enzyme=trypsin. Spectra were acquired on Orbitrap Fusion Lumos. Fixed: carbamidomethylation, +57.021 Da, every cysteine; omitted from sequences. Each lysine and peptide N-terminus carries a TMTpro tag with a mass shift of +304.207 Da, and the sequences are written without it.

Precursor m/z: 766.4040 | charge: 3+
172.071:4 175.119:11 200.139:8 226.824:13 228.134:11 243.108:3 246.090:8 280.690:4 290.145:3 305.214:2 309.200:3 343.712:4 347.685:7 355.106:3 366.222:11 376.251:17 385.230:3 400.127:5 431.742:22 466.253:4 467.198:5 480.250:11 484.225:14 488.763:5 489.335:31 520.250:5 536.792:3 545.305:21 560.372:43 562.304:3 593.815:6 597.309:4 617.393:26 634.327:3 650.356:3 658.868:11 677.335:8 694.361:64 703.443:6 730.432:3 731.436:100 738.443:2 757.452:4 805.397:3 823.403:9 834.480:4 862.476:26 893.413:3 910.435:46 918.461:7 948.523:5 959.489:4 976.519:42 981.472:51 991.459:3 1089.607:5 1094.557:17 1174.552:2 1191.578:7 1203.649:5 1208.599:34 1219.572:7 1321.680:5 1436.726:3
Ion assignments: GN internal at 172.071, y1 at 175.119, NI-CO internal at 200.139, NI internal at 228.134, AGN internal at 243.108, NM internal at 246.090, y2 at 290.145, intact tag at 305.214, y6++ at 347.685, b1 at 376.251, y4-NH3 at 467.198, y4 at 484.225, b2 at 489.335, PIGHD internal at 520.250, b3 at 560.372, y5 at 597.309, b4 at 617.393, y6-NH3 at 677.335, y6 at 694.361, a5 at 703.443, b5 at 731.436, y7-H2O at 805.397, y7 at 823.403, a6 at 834.480, b6 at 862.476, y8-NH3 at 893.413, y8 at 910.435, a7 at 948.523, b7-NH3 at 959.489, b7 at 976.519, y9 at 981.472, b8 at 1089.607, y10 at 1094.557, y11-NH3 at 1191.578, b9 at 1203.649, y11 at 1208.599, y12 at 1321.680
Proposed peptides:
1. ALAGNMNINLASEPIGHDR (99%)
Mods: only the fixed ones
Elemental formula: C91[13C]7H162N28[15N]2O31S
Calculated monoisotopic mass: 2296.1919 Da
Error: -0.7 ppm
Measured neutral mass: 2296.190 Da